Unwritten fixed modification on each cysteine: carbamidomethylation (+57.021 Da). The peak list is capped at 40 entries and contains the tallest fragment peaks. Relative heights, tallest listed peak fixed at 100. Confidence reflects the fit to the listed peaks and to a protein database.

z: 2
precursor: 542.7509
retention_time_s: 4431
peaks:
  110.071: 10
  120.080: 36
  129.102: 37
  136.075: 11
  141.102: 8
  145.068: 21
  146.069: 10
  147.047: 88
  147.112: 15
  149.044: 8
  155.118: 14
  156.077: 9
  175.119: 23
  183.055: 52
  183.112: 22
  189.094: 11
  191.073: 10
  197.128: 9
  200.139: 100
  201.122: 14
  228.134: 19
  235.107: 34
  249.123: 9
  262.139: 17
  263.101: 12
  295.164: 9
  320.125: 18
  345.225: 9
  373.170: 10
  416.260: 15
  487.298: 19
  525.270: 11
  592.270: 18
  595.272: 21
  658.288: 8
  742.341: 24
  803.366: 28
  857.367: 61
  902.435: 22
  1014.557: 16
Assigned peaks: {"147.11": "y1", "262.14": "y2", "595.27": "y5", "742.34": "y6", "857.37": "y7", "228.13": "b2", "129.10": "y1-H2O", "373.17": "y3-H2O", "200.14": "a2", "320.13": "internal-DFG", "120.08": "F immonium"}
Candidate sequences: {"NIDFGFEDK": 0.99}
Formula: C49H69N11O17
Monoisotopic mass: 1083.4873 Da
Error: -0.0 ppm
Backbone bonds with an ion: 5 of 8
Stretches of unproven order: N1-I2, G5-E7

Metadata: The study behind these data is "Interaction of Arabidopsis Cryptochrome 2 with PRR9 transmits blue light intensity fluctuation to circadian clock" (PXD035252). This one is from Arabidopsis thaliana. Sample conditions: genotype: PRR9:PRR9-GFP transgenic; material: seedlings; treatment: blue light 40 µmol m-2 s-1; time: 5 h blue light from ZT0 (ZT5); medium: MS medium with 3% sucrose; extract: GFP-Trap immunoprecipitation of PRR9-GFP, on-bead trypsin digest. Protease: trypsin. Data were collected with HCD fragmentation on Orbitrap Fusion Lumos.